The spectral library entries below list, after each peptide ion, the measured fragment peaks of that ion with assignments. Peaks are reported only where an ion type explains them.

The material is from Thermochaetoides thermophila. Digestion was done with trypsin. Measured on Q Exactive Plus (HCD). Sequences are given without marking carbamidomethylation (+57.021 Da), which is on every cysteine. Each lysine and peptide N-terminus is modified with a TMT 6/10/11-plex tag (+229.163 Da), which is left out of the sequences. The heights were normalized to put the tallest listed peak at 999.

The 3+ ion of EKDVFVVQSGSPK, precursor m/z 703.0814
230.17(245) [tag ion], 376.27(114) [y1], 416.25(464) [b3^2], 465.79(246) [b4^2], 473.33(637) [y2]
539.32(851) [b5^2], 560.36(109) [y3], 588.85(999) [b6^2], 617.38(371) [y4], 638.39(613) [b7^2]
697.41(193) [parent-17^3], 745.93(99) [b9^2], 815.45(177) [y6-17], 817.96(88) [b11^2], 831.50(88) [b3]
832.47(406) [y6], 931.54(280) [y7], 1077.63(162) [b5], 1176.70(160) [b6], 1275.77(106) [b7]
Confidence in the match: secure